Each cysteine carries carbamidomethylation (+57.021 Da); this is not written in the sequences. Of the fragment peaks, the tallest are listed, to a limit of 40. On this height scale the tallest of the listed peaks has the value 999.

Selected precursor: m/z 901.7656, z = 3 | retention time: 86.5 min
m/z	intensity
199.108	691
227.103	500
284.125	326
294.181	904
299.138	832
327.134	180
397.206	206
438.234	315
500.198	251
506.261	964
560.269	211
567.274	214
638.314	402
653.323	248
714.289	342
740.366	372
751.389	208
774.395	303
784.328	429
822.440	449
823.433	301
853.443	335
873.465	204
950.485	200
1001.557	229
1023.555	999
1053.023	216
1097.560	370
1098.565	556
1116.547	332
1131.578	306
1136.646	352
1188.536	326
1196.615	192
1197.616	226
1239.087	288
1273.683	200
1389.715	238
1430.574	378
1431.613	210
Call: PEGSEVDMVEEIDHIGIISFPDFK
Certainty: 99%
Also possible: none in contention
Elemental formula: C121H183N27O41S; Mass error: -1.3 ppm; Backbone bonds with an ion: 13 of 23; Protein's organism: Homo sapiens
Marked peaks: y_9+ (1023.555) | y_4+ (506.261) | y_2+ (294.181) | a_2+ (199.108) | b_2+ (227.103) | b_14++ (784.328) | b_13+ (1430.574) | y_6+ (740.366) | y_10+ (1136.646) | b_7+ (714.289) | y_7+ (853.443) | b_3+ (284.125) | y_22++ (1239.087) | b_5+ (500.198) | y_5+ (653.323) | y_18++ (1053.023) | y_11+ (1273.683)

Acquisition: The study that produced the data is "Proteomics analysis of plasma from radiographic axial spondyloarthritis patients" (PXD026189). Source species: Homo sapiens. The sample: material: depleted plasma; treatment: adalimumab; clinical group: axial spondyloarthritis, responder. Protease used: trypsin. Instrument: Q Exactive HF.